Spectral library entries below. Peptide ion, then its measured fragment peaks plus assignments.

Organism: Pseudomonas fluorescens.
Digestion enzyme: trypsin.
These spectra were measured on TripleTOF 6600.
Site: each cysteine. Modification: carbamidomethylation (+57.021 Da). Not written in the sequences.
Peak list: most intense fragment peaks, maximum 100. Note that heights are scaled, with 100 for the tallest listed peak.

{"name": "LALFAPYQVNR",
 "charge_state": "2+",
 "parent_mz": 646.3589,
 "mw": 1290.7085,
 "peak_list": [[86.096, 4, "imm. L/I"], [120.081, 1, "imm. F"], [157.134, 2, "a2+"], [185.129, 6, "b2+"], [201.122, 1], [298.212, 5, "b3+"], [332.199, 3, "ALF internal"], [403.237, 6, "ALFA internal"], [417.286, 2, "a4+"], [445.281, 5, "b4+"], [471.291, 1], [488.318, 3], [516.316, 13, "b5+"], [554.312, 2], [647.994, 4], [648.330, 7], [679.349, 1, "y5+"], [738.924, 7], [754.302, 1], [776.404, 100, "y6+"], [847.440, 45, "y7+"], [900.553, 1], [994.512, 37, "y8+"], [1107.594, 9, "y9+"], [1178.628, 2, "y10+"], [1291.717, 98, "parent+"], [1477.838, 5]]}
Confidence: confident, 99%

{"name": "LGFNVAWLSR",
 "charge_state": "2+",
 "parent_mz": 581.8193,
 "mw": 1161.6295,
 "peak_list": [[86.097, 6, "imm. L/I"], [120.081, 4, "imm. F"], [131.080, 2], [136.076, 5], [159.077, 2], [175.120, 4, "y1+"], [245.126, 2, "y2-NH3+"], [262.141, 1], [288.200, 1], [358.216, 3, "y3-NH3+"], [375.229, 3, "y3+"], [387.196, 1], [401.286, 12], [421.172, 1], [471.295, 6], [486.275, 1], [498.272, 2], [500.353, 6], [503.293, 1, "a5+"], [514.267, 2, "b5-NH3+"], [516.278, 7, "y9-H2O++"], [531.297, 6, "b5+"], [561.306, 38, "y4+"], [573.297, 2, "parent-NH3++"], [583.628, 2], [583.809, 10], [583.988, 30], [584.324, 10, "b6-H2O+"], [585.296, 1, "b6-NH3+"], [602.326, 3, "b6+"], [611.351, 4], [614.393, 10], [629.363, 22], [632.349, 34, "y5+"], [651.381, 2], [675.349, 1], [682.319, 1], [684.407, 1], [701.427, 20], [731.416, 8, "y6+"], [762.420, 2], [774.413, 1], [792.423, 2], [796.448, 11], [813.443, 2], [830.468, 26], [845.463, 11, "y7+"], [867.436, 2], [891.453, 1], [901.500, 1, "b8+"], [941.506, 3], [958.524, 7], [992.526, 3, "y8+"], [1032.531, 2, "y9-NH3+"], [1049.552, 9, "y9+"], [1121.599, 4], [1162.632, 100, "parent+"], [1191.592, 1], [1234.678, 1], [1347.760, 1], [1574.854, 2]]}
Confidence: confident, 99%